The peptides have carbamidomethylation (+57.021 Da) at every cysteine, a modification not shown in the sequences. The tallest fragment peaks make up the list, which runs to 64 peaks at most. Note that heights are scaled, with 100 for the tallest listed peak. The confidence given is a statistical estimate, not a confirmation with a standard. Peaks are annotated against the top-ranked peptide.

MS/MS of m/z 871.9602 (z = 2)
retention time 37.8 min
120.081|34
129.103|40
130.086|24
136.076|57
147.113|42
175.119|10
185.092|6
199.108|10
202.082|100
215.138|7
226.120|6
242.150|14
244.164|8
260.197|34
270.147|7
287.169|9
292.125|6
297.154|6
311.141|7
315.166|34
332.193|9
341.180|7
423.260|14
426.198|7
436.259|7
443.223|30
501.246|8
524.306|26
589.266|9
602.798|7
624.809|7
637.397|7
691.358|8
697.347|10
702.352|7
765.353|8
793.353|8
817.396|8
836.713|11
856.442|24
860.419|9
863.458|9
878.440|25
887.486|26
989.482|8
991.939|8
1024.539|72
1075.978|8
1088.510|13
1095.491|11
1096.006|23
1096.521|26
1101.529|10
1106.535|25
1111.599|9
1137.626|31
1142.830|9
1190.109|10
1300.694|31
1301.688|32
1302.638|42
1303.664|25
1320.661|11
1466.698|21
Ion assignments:
| m/z | ion |
|---|---|
| 147.113 | y(1) +K |
| 260.197 | y(2) +I |
| 423.260 | y(3) +Y |
| 524.306 | y(4) +T |
| 637.397 | y(5) +L |
| 887.486 | y(7) +SY |
| 1024.539 | y(8) +H |
| 1137.626 | y(9) +L |
| 1300.694 | y(10) +Y |
| 202.082 | b(2) +SN |
| 315.166 | b(3) +L |
| 443.223 | b(4) +Q |
| 856.442 | b(7) +YLH |
| 1106.535 | b(9) +SY |
| 1320.661 | b(11) +LT |
| 129.103 | y(1)-H2O |
| 130.086 | y(1)-NH3 |
| 297.154 | b(3)-H2O |
| 426.198 | b(4)-NH3 |
| 589.266 | b(5)-NH3 |
| 702.352 | b(6)-NH3 |
| 1088.510 | b(9)-H2O |
| 1302.638 | b(11)-H2O |
| 1466.698 | b(12)-NH3 |
| 287.169 | a(3) |
| 863.458 | p-NH3++ |
| 215.138 | LT internal |
| 242.150 | LQ internal |
| 501.246 | YLHS internal |
| 136.076 | immonium Y |
| 1301.688 | y(10) iso1 |
Proposed peptides:
#1 SNLQYLHSYLTYIK, probability 99%
Calculated mass: 1741.9039 Da | Mass error: +1.1 ppm | Intensity explained: 69% | Backbone bonds with an ion: 11 of 13 | Source protein: Signal recognition particle subunit SRP68 (SRP68, Q9UHB9) | Organism: Homo sapiens | Observed mass: 1741.906 Da | Order taken from the database: S1-N2, S8-Y9

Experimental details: The sample was obtained from Homo sapiens. Fragmentation type: HCD.